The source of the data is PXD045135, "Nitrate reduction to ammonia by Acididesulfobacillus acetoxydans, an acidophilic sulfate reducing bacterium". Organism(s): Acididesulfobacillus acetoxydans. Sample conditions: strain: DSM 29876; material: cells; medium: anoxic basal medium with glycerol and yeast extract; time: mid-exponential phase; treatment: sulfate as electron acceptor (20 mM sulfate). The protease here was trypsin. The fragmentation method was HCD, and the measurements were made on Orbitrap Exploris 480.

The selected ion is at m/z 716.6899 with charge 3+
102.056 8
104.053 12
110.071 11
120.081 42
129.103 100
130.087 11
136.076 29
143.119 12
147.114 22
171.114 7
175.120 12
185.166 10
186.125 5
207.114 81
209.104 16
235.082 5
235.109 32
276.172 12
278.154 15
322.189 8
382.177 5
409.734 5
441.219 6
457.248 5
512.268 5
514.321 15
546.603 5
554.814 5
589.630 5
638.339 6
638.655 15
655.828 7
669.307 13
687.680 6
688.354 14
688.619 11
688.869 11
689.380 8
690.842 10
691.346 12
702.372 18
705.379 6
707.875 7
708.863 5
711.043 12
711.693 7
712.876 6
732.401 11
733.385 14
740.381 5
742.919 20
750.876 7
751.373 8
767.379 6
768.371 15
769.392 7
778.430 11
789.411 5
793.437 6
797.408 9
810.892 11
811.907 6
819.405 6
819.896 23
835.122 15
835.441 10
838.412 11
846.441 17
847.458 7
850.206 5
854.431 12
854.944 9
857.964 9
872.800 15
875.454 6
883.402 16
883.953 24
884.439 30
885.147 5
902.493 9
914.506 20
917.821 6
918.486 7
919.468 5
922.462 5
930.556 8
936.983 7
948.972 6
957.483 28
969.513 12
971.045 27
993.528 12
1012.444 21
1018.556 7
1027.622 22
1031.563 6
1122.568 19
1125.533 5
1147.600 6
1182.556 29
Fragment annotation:
147.11 y1
278.15 y2
441.22 y3
669.31 y5
768.37 y6
883.40 y7
1012.44 y8
1125.53 y9
1182.56 y10
655.83 y11++
691.35 y12++
819.90 y14++
883.95 y15++
589.63 y15+++
957.48 y16++
638.66 y16+++
687.68 y17+++
235.11 b2
382.18 b3
767.38 b6
838.41 b7
512.27 b9++
690.84 b12++
740.38 b13++
797.41 b14++
854.43 b15++
129.10 y1-H2O
130.09 y1-NH3
810.89 y14-H2O++
948.97 y16-NH3++
207.11 a2
102.06 imm. E
104.05 imm. M
120.08 imm. F
136.08 imm. Y
Peptide call: SFFKEQAKGLEDVNNYMK
How sure: 99%
Runners-up: -
PTMs: none | Formula: C96H146N24O30S | Calculated monoisotopic mass: 2147.0357 Da | Error: +5.6 ppm | Bonds covered: 16 of 17 | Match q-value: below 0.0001 | Species: Acididesulfobacillus acetoxydans | Measured neutral mass: 2147.048 Da | Order not shown by the fragments: E5-Q6